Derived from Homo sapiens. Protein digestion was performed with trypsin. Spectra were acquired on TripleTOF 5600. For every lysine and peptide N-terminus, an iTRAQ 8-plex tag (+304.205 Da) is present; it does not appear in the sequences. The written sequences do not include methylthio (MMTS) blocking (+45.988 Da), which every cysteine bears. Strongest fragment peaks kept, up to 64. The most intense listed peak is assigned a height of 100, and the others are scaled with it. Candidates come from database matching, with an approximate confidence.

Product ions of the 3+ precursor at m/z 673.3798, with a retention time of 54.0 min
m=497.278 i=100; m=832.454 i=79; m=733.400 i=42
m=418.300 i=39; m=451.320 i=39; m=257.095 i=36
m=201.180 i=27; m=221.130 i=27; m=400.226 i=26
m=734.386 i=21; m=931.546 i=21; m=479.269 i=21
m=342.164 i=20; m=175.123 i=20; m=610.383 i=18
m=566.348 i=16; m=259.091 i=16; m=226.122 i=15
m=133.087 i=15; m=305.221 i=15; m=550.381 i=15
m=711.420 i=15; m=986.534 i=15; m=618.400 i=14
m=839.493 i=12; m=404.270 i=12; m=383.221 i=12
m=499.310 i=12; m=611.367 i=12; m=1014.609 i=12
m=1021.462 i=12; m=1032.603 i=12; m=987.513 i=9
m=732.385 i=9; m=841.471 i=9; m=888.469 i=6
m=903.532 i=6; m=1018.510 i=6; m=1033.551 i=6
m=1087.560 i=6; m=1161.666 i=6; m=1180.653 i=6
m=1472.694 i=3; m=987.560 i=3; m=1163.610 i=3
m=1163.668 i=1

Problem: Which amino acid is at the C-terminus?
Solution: Arginine (R)

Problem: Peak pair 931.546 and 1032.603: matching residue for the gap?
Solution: Gap 101.057: threonine (T), residue mass 101.048.

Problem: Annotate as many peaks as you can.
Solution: 400.226 y(3), 497.278 y(4), 711.420 y(6), 986.534 y(8), 418.300 b(1), 733.400 b(4), 931.546 b(6), 1032.603 b(7), 479.269 y(4)-H2O, 1161.666 b(8)-H2O

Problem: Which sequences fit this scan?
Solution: LAEDVVTFQTLPPQR
Reliability: near certain
Next best: none

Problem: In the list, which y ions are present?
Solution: y3, y4, y6 and y8.

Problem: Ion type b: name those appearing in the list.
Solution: b1, b4, b6 and b7.

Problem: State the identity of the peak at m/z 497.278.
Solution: The signal at m/z 497.278 is annotated y(4): the last 4 residues (PPQR), charge 1+.

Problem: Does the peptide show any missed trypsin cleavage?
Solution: Missed sites: 0.